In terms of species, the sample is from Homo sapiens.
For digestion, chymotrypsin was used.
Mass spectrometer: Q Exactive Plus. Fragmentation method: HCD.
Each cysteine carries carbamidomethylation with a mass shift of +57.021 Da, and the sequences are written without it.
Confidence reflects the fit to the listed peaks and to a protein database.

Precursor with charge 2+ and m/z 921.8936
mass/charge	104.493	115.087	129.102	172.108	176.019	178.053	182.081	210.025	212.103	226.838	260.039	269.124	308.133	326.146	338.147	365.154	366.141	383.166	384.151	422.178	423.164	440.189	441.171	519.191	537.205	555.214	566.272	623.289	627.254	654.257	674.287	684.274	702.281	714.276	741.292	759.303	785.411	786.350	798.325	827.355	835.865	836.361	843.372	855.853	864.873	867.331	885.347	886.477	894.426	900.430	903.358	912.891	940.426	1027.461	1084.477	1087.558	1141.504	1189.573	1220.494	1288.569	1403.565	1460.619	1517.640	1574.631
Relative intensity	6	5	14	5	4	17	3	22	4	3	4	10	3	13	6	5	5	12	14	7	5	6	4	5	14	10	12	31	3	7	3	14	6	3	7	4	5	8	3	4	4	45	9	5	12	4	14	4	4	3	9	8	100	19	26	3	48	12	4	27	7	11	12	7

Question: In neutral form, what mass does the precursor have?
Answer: 1841.773 Da; that is (m/z − 1.00728) times 2.

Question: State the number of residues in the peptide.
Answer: 22 residues in total.

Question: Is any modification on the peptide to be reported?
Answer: Yes, namely deamidation on N8.

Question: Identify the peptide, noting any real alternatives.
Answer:
#1 GGGPGGGN[Deamidated]FGGSPGYGGGRGGY: confident

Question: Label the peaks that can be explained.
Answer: 182.081 (y_1+), 212.103 (internal GGP), 269.124 (b_4+), 308.133 (b_5-H2O+), 326.146 (b_5+), 365.154 (b_6-H2O+), 383.166 (b_6+), 384.151 (internal PGGGN[Deamidated]), 422.178 (b_7-H2O+), 440.189 (b_7+), 537.205 (b_8-H2O+), 555.214 (b_8+), 566.272 (y_6+), 623.289 (y_7+), 674.287 (a_9+), 684.274 (b_9-H2O+), 702.281 (b_9+), 741.292 (b_10-H2O+), 759.303 (b_10+), 786.350 (y_8+), 827.355 (y_19-H2O++), 836.361 (y_19++), 843.372 (y_9+), 864.873 (y_20++), 885.347 (b_12-H2O+), 903.358 (b_12+), 912.891 (p-H2O++), 940.426 (y_10+), 1027.461 (y_11+), 1084.477 (y_12+), 1141.504 (y_13+), 1220.494 (b_15+), 1288.569 (y_14+), 1460.619 (y_16+), 1517.640 (y_17+)

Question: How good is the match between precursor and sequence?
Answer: With a calculated m/z of 921.8931, the error comes to +0.5 ppm.

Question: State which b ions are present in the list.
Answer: b4, b5, b6, b7, b8, b9, b10, b12 and b15.

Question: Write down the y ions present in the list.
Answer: y1, y6, y7, y8, y9, y10, y11, y12, y13, y14, y16, y17, y19 and y20.